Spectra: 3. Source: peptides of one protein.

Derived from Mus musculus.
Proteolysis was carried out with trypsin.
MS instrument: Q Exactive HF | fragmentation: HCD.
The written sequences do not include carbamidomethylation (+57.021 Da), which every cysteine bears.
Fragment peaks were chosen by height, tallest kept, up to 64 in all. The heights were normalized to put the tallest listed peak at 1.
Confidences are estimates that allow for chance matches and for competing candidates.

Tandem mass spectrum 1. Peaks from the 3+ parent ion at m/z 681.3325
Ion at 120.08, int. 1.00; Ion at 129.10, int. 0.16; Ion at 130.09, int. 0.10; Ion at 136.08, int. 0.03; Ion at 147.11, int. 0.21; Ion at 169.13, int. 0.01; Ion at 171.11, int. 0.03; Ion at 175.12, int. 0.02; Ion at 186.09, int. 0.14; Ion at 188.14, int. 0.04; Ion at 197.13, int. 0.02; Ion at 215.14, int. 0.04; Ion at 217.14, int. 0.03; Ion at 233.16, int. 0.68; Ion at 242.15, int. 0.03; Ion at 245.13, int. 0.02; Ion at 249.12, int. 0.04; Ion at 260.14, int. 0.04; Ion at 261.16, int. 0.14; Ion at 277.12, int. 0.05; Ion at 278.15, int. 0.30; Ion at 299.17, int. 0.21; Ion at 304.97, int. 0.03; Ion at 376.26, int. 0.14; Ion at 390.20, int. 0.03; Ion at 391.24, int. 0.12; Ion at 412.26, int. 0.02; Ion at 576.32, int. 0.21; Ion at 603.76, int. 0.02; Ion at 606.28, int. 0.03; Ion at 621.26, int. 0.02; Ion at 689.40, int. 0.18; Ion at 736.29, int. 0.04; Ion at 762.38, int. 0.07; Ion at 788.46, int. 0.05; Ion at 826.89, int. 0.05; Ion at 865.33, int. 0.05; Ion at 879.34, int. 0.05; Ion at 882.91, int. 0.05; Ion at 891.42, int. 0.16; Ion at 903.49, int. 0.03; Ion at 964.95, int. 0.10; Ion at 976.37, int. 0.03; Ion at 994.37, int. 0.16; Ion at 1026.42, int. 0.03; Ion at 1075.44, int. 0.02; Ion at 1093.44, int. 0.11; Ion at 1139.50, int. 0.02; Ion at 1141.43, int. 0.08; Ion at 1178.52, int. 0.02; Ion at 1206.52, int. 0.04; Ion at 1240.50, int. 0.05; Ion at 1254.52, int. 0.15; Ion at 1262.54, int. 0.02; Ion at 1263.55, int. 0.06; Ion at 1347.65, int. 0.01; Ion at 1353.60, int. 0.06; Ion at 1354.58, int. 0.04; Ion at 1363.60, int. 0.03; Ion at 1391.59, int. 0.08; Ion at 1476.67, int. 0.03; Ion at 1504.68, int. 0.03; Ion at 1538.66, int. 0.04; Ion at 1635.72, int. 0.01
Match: LFEEFRDSDDVLGQIMK
Assignment confidence: 99%
Matched peaks: immonium F 120.08 | a2 233.16 | y2 278.15 | int(LGQ) 299.17 | y5 576.32 | y1 147.11 | y6 689.40 | y15^2 891.42 | y1-H2O 129.10 | b10 1254.52 | b2 261.16 | int(GQ) 186.09 | y3 391.24 | y1-NH3 130.09 | y16^2 964.95 | y13^2 762.38 | b11 1353.60 | y14^2 826.89 | int(FE) 277.12 | int(FE-CO) 249.12 | y2-H2O 260.14 | int(IM-CO) 217.14 | y8 903.49 | b3 390.20 | int(LG) 171.11 | int(QI) 242.15 | int(LGQI) 412.26 | int(IM) 245.13 | b9 1139.50

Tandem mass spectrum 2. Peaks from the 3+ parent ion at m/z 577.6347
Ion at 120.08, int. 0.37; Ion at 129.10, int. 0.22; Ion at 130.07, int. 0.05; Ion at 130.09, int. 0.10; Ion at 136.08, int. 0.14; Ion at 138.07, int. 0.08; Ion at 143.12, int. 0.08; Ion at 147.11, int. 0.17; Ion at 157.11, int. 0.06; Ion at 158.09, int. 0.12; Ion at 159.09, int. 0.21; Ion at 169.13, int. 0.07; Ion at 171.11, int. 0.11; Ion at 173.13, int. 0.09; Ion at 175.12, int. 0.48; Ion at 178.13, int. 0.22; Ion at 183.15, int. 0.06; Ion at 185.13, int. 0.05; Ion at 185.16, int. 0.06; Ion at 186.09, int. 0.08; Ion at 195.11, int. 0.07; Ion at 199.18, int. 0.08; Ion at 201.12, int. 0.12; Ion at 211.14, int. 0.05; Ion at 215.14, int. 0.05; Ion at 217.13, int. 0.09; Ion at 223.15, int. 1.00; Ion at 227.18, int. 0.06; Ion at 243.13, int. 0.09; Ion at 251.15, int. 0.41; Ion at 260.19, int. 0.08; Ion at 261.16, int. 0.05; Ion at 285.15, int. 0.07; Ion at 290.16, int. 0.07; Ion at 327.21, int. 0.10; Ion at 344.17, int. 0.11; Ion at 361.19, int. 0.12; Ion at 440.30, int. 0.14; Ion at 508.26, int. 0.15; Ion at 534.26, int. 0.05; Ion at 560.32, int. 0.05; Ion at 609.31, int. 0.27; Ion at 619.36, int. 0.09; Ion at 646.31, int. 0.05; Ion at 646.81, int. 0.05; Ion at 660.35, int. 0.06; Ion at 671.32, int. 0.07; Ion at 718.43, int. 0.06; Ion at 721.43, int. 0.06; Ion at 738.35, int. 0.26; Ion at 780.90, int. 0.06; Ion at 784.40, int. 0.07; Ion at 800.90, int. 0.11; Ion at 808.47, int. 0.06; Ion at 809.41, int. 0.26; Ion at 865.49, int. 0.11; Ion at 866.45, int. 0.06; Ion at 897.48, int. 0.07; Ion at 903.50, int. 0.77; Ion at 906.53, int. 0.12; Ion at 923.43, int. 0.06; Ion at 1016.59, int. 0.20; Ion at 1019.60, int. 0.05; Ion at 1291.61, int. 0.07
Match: LGIRPPSSGQETFWR
Assignment confidence: 99%
Matched peaks: y1 175.12 | immonium F 120.08 | y4 609.31 | y14^2 809.41 | y5 738.35 | immonium W 159.09 | y3 508.26 | b4 440.30 | y2 361.19 | y1-NH3 158.09 | y2-NH3 344.17 | b2 171.11 | y14-NH3^2 800.90 | b9 865.49 | int(GIR) 327.21 | a2 143.12 | y11 1291.61 | b7 721.43 | y7 923.43 | y1-H2O 157.11 | y13^2 780.90 | b8 808.47 | y11^2+i 646.81 | y11^2 646.31

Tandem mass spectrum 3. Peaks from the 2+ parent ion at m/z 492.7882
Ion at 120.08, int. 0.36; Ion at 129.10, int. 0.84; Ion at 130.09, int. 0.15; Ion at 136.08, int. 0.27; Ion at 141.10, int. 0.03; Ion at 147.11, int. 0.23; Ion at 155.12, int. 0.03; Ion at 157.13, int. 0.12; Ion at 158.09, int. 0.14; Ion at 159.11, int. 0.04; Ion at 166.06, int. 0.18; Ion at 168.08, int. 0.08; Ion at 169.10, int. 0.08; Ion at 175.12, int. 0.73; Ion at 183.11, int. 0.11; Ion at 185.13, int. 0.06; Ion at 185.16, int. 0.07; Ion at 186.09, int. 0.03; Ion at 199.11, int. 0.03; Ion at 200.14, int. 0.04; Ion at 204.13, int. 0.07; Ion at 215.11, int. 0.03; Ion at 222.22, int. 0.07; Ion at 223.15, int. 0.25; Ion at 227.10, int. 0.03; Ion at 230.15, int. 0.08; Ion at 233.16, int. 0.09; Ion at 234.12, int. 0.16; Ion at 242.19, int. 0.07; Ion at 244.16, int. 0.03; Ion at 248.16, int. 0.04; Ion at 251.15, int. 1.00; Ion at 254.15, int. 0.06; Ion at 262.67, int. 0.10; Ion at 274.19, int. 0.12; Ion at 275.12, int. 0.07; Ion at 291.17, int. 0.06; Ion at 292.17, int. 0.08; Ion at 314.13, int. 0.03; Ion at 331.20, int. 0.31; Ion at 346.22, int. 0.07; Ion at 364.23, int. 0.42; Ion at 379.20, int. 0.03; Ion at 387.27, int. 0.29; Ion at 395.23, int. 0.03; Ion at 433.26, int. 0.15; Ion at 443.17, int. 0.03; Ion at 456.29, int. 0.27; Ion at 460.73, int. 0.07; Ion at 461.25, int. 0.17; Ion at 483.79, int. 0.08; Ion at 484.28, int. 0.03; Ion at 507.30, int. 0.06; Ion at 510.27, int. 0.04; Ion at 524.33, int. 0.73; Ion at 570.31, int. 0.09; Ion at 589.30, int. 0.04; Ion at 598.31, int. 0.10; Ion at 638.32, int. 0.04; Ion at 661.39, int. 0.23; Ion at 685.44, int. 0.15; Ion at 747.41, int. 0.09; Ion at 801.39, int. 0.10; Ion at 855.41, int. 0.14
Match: [-17.0265]-QVIHHLVR
Assignment confidence: 99%
Matched peaks: y1 175.12 | y4 524.33 | y5^2 331.20 | y3 387.27 | y5 661.39 | b4 461.25 | a4 433.26 | y1-NH3 158.09 | y2 274.19 | a2 183.11 | b5 598.31 | y4^2 262.67 | a5 570.31 | precursor-H2O^2 483.79 | y4-NH3 507.30

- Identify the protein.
  Protein timeless homolog (Timeless, Q9R1X4).

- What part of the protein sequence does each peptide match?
  QVIHHLVR (856-863), LFEEFRDSDDVLGQIMK (895-911), LGIRPPSSGQETFWR (1064-1078).

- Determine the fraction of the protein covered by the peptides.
  Of 1197 residues, they cover 40 (3%).